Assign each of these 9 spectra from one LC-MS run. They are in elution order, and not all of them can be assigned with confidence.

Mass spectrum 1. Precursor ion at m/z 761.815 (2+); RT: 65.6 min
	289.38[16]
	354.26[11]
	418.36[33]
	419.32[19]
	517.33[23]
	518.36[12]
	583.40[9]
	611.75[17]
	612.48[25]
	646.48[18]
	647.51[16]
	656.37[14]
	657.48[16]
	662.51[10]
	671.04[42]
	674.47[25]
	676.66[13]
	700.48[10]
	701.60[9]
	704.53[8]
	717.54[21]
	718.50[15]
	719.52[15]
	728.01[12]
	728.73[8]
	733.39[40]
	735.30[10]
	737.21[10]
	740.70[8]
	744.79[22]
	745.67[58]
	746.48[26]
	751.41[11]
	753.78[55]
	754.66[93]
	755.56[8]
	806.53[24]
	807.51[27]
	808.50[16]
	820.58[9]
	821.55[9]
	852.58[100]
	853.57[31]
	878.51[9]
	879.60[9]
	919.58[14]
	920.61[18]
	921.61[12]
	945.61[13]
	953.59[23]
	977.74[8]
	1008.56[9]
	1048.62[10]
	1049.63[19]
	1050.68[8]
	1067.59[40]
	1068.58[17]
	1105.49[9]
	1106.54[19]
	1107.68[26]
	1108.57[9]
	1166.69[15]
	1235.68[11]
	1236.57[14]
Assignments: 289.38 = y2, 418.36 = y3, 517.33 = y4, 646.48 = y5, 700.48 = b6-NH3, 717.54 = b6, 733.39 = y11++, 753.78 = p-NH3++, 806.53 = y6, 919.58 = y7, 1105.49 = b9
Best match: GDE[Methyl]C[Carbamidomethyl]QLC[Carbamidomethyl]EVENR (0.50); alternatively GD[Methyl]EC[Carbamidomethyl]QLC[Carbamidomethyl]EVENR (0.35)
Localization is not certain.
Precursor neutral mass: 1521.615 Da

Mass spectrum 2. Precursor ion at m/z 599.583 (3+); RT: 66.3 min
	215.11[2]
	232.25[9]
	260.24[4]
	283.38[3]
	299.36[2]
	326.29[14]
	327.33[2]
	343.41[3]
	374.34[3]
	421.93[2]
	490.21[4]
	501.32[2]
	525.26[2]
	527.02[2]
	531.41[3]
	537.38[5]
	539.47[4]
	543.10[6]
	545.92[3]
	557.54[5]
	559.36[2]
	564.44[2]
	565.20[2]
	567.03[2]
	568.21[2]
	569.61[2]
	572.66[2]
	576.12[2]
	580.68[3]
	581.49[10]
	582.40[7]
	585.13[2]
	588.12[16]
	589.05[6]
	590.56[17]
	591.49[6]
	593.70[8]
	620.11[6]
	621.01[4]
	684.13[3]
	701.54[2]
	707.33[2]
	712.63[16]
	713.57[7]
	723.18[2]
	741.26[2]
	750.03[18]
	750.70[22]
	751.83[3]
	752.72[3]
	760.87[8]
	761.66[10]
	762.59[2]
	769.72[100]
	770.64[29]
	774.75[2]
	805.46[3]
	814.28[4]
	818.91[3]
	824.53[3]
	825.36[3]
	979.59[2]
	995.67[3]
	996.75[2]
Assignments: 232.25 = a2, 260.24 = b2, 374.34 = b3, 490.21 = y8++, 559.36 = b5, 593.70 = p-H2O+++, 712.63 = y12++, 769.72 = y13++, 805.46 = y7, 818.91 = y14++
Best match: C[Carbamidomethyl]VNGQC[Carbamidomethyl]VC[Propionamide]HEGFMGK (0.90)
Formula: C72H113N23O23S4; Intensity explained: 35%; Precursor neutral mass: 1795.727 Da

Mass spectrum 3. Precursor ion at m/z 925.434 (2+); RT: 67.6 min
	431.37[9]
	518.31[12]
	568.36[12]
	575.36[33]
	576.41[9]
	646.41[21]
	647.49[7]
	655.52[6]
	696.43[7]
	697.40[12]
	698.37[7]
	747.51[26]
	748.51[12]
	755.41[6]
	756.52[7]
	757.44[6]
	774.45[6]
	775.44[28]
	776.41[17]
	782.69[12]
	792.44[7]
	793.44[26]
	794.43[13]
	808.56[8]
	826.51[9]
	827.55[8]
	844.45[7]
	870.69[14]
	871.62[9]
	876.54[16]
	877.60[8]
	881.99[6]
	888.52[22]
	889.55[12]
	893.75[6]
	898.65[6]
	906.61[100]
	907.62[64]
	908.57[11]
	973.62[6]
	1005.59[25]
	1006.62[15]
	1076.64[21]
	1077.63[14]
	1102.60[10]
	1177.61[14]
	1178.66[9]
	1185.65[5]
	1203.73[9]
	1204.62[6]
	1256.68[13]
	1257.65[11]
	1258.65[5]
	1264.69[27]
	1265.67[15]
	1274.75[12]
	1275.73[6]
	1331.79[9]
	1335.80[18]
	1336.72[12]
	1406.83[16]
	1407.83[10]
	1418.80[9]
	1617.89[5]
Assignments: 431.37 = y4, 518.31 = y5, 568.36 = b7-NH3, 575.36 = y6, 576.41 = y6 13C, 646.41 = y7, 647.49 = y7 13C, 655.52 = b8-NH3, 747.51 = y8, 748.51 = y8 13C, 755.41 = b9-H2O, 756.52 = b9-NH3, 826.51 = b10-H2O, 844.45 = b10, 876.54 = y9, 877.60 = y9 13C, 973.62 = b11, 1005.59 = y10, 1006.62 = y10 13C, 1076.64 = y11, 1077.63 = y11 13C, 1102.60 = b12, 1177.61 = y12, 1178.66 = y12 13C, 1185.65 = b13-H2O, 1203.73 = b13, 1204.62 = b13 13C, 1256.68 = b14-H2O, 1264.69 = y13, 1265.67 = y13 13C, 1274.75 = b14, 1275.73 = b14 13C, 1331.79 = b15, 1335.80 = y14, 1336.72 = y14 13C, 1406.83 = y15, 1407.83 = y15 13C, 1418.80 = b16, 1617.89 = b18
Best match: AGNSLAASTAEETAGSAQGR as its M+1 isotope (0.70); alternatively AGN[Deamidated]SLAASTAEETAGSAQGR (0.15)
Precursor neutral mass: 1848.853 Da (M+1 peak)

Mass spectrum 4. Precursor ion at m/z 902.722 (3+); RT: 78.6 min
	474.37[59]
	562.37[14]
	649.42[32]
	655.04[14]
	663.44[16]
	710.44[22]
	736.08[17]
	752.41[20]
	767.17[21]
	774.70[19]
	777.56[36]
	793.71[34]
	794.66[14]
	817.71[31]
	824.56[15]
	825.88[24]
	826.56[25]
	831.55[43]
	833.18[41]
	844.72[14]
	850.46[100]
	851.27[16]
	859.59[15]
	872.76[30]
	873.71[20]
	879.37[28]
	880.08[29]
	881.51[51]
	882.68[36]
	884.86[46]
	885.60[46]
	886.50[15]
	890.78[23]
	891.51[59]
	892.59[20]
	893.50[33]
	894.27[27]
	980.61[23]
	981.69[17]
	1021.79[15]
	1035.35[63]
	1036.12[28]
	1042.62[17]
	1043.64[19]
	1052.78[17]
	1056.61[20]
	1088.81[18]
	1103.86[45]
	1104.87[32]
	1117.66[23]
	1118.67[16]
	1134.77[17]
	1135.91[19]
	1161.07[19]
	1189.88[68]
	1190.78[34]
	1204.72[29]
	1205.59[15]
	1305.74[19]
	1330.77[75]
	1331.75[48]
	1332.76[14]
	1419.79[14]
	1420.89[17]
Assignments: 562.37 = y4, 649.42 = y5, 655.04 = y10++, 736.08 = y17+++, 777.56 = y6, 793.71 = y19+++, 833.18 = y13++, 850.46 = y21+++, 879.37 = y22+++, 890.78 = y14++, 1035.35 = y16++, 1103.86 = y17++, 1134.77 = y9, 1161.07 = y18++, 1189.88 = y19++
Best match: ASGLGDHC[Carbamidomethyl]EDINEC[Propionamide]LEDKSVC[Carbamidomethyl]QR (0.70)
Precursor neutral mass: 2705.144 Da

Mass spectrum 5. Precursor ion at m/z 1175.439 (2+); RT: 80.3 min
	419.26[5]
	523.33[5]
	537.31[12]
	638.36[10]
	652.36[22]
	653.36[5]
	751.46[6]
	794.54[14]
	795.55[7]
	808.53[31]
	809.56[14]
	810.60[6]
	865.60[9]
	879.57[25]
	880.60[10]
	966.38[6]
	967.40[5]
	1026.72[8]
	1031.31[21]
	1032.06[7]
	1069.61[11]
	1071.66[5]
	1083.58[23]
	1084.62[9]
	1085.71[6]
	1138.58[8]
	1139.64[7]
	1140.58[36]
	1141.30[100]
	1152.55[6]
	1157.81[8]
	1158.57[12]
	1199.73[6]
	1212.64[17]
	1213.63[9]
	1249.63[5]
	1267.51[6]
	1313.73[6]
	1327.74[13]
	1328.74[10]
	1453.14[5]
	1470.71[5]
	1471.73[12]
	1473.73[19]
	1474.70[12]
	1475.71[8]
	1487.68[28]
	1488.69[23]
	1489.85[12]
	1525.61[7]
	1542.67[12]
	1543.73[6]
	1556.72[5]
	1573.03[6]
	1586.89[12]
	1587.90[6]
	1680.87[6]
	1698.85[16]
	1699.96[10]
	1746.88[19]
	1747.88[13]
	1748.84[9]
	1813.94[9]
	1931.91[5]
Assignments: none
Best match: unknown
Precursor neutral mass: 2348.863 Da

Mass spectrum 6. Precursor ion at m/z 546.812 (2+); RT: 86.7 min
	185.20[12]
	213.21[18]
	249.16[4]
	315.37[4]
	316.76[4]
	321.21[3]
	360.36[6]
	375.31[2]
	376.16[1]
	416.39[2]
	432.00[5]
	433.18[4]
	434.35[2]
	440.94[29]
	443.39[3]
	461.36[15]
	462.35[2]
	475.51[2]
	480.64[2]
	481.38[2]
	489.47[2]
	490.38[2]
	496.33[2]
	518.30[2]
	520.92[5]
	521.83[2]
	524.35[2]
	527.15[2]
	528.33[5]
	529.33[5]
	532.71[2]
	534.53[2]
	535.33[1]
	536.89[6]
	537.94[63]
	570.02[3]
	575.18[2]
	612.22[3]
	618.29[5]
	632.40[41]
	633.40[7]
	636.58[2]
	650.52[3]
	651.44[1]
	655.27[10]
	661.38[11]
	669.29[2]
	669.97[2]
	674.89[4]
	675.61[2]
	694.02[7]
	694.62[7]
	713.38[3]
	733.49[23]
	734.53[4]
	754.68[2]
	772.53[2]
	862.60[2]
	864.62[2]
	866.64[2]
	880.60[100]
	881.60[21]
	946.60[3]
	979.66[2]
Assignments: 185.20 = a2, 213.21 = b2, 316.76 = y5++, 321.21 = y2, 360.36 = b3, 416.39 = y3-H2O, 440.94 = y7++, 443.39 = b4-H2O, 461.36 = b4, 462.35 = b4 13C, 490.38 = y8++, 537.94 = p-H2O++, 632.40 = y5, 633.40 = y5 13C, 733.49 = y6, 734.53 = y6 13C, 772.53 = b7, 862.60 = y7-H2O, 880.60 = y7, 881.60 = y7 13C, 946.60 = b8, 979.66 = y8
Best match: IVFTPTIC[Propionamide]K (0.90)
Formula: C51H85N11O13S; Intensity explained: 72%; Precursor neutral mass: 1091.609 Da

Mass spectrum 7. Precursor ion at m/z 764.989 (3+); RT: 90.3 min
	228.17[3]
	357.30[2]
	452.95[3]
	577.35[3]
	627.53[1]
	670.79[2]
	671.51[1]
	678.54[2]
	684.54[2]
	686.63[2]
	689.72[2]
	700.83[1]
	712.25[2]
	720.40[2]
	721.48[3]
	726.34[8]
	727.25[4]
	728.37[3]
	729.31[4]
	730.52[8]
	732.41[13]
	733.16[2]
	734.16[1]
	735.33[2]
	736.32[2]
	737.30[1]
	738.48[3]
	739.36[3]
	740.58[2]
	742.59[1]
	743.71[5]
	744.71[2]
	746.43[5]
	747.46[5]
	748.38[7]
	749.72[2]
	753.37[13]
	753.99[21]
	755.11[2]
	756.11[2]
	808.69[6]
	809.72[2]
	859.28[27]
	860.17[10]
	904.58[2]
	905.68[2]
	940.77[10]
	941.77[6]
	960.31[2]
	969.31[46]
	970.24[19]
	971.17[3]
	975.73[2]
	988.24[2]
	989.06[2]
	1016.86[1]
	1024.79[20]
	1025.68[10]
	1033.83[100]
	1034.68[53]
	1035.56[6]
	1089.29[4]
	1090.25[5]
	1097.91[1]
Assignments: 228.17 = b2, 357.30 = b3, 452.95 = y8++, 577.35 = b5, 684.54 = y6, 732.41 = y18+++, 859.28 = y14++, 904.58 = y8, 905.68 = y8 13C, 940.77 = y15++, 969.31 = y16++, 1024.79 = y17-H2O++ or y17-NH3++, 1033.83 = y17++
Best match: VQEGYTC[Carbamidomethyl]DC[Propionamide]FDGYHLDTAK (0.65)
Precursor neutral mass: 2291.945 Da

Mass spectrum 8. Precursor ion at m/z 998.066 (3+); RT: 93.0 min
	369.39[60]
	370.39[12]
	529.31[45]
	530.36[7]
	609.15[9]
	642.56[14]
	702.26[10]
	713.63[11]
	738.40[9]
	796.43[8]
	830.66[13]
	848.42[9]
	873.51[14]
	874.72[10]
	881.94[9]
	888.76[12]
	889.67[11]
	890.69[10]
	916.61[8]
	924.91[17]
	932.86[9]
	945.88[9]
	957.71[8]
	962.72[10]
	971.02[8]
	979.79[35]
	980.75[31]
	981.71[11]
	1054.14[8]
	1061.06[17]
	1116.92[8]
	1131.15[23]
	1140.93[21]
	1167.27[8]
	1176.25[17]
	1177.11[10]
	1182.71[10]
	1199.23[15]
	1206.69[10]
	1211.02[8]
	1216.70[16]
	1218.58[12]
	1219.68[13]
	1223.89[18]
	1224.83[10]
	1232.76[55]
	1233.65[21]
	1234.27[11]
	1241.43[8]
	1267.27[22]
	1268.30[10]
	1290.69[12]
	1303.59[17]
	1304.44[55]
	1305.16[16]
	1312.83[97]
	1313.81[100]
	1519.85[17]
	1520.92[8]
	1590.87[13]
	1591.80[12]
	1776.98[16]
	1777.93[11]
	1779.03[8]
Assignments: 369.39 = y3, 370.39 = y3 13C, 529.31 = y4, 530.36 = y4 13C, 609.15 = y10++, 642.56 = y5, 702.26 = y11++, 713.63 = y6, 738.40 = b6-H2O, 830.66 = y14++, 873.51 = y7, 916.61 = b7, 1167.27 = b19-H2O++, 1176.25 = b19++, 1199.23 = y19++, 1216.70 = y10, 1218.58 = b9, 1223.89 = b20-H2O++, 1232.76 = b20++, 1312.83 = b21++, 1313.81 = y21++, 1519.85 = b12, 1520.92 = b12 13C, 1590.87 = b13, 1591.80 = b13 13C, 1776.98 = b14, 1777.93 = b14 13C
Best match: TTYTEC[Carbamidomethyl]C[Carbamidomethyl]C[Propionamide]QDGEAWSQQC[Carbamidomethyl]ALC[Carbamidomethyl]PPR (0.70)
Precursor neutral mass: 2991.176 Da

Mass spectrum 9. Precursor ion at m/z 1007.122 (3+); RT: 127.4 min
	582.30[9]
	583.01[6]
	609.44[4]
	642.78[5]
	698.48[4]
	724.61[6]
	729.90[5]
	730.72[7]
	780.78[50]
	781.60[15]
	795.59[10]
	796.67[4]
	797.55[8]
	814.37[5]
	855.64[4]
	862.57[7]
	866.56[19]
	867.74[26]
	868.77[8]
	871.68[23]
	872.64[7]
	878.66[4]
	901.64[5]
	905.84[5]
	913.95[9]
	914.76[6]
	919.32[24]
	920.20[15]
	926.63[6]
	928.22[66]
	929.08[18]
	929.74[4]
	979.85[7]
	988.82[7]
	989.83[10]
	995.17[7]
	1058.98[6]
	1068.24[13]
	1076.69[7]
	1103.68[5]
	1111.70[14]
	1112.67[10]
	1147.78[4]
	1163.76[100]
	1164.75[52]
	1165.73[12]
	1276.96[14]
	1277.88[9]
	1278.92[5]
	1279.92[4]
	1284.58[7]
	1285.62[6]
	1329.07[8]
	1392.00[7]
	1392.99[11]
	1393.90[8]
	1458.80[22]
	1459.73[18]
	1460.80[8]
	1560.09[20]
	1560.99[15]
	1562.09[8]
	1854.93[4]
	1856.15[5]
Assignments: 609.44 = y4, 795.59 = y19-H2O+++, 1058.98 = y16++, 1276.96 = b21-H2O++
Best match: C[Carbamidomethyl]RGN[Deamidated]ETALRFC[Carbamidomethyl]PARPWGQHDC[Carbamidomethyl]HHR (0.35); alternatively C[Carbamidomethyl]RGNETALRFC[Carbamidomethyl]PARPWGQHDC[Carbamidomethyl]HHR as its M+1 isotope (0.10); alternatively YGLLANTEDPTEMASLDSDEETVFESR (0.05)
Precursor neutral mass: 3018.344 Da

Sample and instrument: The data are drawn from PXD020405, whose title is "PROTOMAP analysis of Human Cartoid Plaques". Source organism: Homo sapiens. The study compares the proteome of ruptured (ulcerated) regions of human carotid atherosclerotic plaques with stable plaque tissue from the same specimens, using the PROTOMAP approach. The sample: material: carotid atherosclerotic plaque tissue; clinical group: carotid atherosclerosis; method: SDS-PAGE in-gel tryptic digest, label-free LC-MS/MS; fraction: gel band 2. Proteolytic enzyme: trypsin. The method of fragmentation was CID. Fragment masses are of low resolution, good to about 0.5 m/z.